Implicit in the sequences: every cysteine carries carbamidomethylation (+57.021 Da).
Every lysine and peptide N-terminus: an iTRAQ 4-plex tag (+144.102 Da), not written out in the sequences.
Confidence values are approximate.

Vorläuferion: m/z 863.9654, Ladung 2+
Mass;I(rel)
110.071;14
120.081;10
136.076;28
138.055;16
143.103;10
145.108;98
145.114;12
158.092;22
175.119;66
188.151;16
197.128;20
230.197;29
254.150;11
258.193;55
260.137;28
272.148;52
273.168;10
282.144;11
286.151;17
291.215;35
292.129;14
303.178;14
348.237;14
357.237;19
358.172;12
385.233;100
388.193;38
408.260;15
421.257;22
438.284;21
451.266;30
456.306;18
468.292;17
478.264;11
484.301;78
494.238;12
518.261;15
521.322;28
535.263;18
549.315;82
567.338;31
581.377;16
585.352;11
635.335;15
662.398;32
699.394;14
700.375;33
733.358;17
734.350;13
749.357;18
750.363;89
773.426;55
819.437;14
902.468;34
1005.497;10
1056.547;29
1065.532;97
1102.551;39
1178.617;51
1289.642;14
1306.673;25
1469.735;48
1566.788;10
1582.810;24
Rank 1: IYQIYEGTAQIQR
Estimated probability: 99%
Formula: C75[13C]3H123N20[15N]O23; Theoretical neutral mass: 1725.9172 Da; Error: -0.5 ppm; Share of listed intensity explained: 44%; Cleavages seen: 8 of 12; Protein: Medium-chain specific acyl-CoA dehydrogenase, mitochondrial (Acadm, P45952); Position in protein: 396-408; Measured neutral mass: 1725.916 Da
Peaks accounted for:
  136.076 Imm-Y
  145.108 whole tag
  158.092 y1-NH3
  175.119 y1
  230.197 a1
  258.193 b1
  286.151 y2-NH3
  303.178 y2
  358.172 int GTAQ
  421.257 b2
  521.322 a3
  549.315 b3
  662.398 b4
  773.426 y7
  902.468 y8
  1065.532 y9
  1178.617 y10
  1289.642 y11-NH3
  1306.673 y11
  1469.735 y12

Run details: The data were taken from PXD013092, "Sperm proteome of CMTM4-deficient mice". Sample: Mus musculus. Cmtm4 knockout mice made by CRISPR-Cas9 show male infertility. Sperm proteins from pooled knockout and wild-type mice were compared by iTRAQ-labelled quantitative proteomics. Sample conditions: material: sperm; itraq mix: Cmtm4 knockout and wild type. Proteins were proteolysed with trypsin. MS instrument: Q Exactive.